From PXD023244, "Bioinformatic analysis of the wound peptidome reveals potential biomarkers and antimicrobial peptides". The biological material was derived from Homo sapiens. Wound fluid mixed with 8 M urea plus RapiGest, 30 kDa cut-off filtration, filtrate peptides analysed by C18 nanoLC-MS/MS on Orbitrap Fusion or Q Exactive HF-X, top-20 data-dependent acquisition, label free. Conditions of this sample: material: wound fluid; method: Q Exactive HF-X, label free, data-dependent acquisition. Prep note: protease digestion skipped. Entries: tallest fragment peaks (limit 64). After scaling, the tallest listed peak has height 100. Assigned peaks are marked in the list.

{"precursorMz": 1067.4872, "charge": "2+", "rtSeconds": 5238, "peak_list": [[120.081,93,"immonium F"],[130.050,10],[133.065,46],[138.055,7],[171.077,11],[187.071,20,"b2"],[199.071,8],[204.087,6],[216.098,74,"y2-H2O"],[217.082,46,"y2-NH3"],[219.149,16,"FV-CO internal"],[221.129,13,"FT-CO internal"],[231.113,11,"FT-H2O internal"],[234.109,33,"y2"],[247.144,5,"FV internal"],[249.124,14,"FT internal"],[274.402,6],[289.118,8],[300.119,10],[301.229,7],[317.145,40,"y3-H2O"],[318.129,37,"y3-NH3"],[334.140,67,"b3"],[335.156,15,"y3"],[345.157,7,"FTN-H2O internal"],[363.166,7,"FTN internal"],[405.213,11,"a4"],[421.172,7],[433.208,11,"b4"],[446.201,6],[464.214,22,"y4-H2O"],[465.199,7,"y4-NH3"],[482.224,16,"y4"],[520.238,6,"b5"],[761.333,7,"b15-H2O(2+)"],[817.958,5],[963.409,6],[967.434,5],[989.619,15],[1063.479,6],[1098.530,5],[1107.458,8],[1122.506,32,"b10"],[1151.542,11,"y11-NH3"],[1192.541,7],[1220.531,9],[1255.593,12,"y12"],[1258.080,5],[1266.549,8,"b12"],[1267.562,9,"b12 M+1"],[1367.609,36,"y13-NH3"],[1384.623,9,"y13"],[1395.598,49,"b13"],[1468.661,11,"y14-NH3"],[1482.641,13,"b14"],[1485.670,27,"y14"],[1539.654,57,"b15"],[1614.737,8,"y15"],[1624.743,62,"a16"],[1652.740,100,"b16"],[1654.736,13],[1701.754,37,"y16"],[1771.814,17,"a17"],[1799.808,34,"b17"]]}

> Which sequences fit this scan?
{"GEFVSETESRGSESGIFTNT": "confident"}

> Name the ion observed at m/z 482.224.
The peak at m/z 482.224 is the ion y4, which here means the last 4 residues (FTNT), charge 1+.

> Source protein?
Fibrinogen alpha chain (FGA, P02671), residues 538 to 557.